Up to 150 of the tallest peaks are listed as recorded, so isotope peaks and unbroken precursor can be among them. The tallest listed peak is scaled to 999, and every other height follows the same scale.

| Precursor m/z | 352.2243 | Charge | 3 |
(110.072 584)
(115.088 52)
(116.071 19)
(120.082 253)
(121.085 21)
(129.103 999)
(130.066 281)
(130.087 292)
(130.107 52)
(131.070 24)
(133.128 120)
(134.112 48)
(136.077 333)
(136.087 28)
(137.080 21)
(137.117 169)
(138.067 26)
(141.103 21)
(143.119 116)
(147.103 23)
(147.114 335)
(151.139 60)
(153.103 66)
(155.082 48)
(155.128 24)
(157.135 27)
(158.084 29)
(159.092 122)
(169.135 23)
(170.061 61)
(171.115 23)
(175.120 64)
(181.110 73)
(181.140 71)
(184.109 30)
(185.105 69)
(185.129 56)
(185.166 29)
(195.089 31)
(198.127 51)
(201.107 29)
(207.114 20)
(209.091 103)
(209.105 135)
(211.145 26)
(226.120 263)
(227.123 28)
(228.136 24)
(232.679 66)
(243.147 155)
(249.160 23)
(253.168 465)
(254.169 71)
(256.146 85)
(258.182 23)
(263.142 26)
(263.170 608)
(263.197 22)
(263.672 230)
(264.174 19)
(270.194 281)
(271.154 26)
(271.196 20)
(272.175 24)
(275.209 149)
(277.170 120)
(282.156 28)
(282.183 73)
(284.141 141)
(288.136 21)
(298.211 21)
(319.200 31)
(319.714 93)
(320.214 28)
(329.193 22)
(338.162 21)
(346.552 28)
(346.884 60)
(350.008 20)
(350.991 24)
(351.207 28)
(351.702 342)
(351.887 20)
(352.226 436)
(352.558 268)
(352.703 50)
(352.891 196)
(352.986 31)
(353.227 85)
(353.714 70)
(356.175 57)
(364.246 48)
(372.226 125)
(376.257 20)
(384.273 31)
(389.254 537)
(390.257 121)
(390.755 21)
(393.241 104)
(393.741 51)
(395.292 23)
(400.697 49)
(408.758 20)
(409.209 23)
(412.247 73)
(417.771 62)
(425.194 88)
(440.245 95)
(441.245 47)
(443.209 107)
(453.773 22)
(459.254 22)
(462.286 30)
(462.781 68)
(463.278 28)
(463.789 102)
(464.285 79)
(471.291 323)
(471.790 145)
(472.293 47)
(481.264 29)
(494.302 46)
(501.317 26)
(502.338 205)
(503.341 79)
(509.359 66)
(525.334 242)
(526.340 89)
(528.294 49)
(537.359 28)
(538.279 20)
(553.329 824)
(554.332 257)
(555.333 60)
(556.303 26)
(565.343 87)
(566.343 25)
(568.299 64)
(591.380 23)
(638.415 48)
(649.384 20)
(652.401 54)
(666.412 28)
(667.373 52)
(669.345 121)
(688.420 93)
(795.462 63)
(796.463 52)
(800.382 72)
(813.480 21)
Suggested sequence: IRPWINKK
Confidence in the match: confident
PTMs: none | Theoretical neutral mass: 1053.6447 Da | Explained intensity: 49% | Protein: RNA-binding protein 25 (RBM25, P49756) | Protein's organism: Homo sapiens | Order not fixed by the main ion series: none
Peak identities:
- 147.114: y1
- 275.209: y2
- 389.254: y3
- 502.338: y4
- 688.420: y5
- 393.241: y6²⁺
- 471.291: y7²⁺
- 270.194: b2
- 553.329: b4
- 277.170: b4²⁺
- 666.412: b5
- 129.103: y1-H2O
- 130.087: y1-NH3
- 258.182: y2-NH3
- 372.226: y3-NH3
- 462.781: y7-NH3²⁺
- 253.168: b2-NH3
- 175.120: b3-H2O²⁺
- 649.384: b5-NH3
- 525.334: a4
- 638.415: a5
- 346.552: parent-NH3³⁺
- 352.226: parent³⁺
- 440.245: RPW internal
- 159.092: Imm-W
- 130.107: y1-H2O 13C
- 254.169: b2-NH3 13C
- 271.196: b2 13C
- 352.558: parent³⁺ 13C
- 352.891: parent³⁺ 13C2
- 353.227: parent³⁺ 13C3
- 390.257: y3 13C
- 393.741: y6²⁺ 13C
- 441.245: RPW internal 13C
- 471.790: y7²⁺ 13C
- 472.293: y7²⁺ 13C2
- 503.341: y4 13C
- 526.340: a4 13C
- 554.332: b4 13C
- 555.333: b4 13C2

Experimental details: Sample source (organism): Homo sapiens. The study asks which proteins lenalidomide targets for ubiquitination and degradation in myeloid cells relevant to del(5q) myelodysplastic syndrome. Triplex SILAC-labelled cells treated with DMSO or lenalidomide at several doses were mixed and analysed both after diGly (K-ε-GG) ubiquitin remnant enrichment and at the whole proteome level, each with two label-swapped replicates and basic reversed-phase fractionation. Protease for the digest: trypsin. Fragmentation by HCD.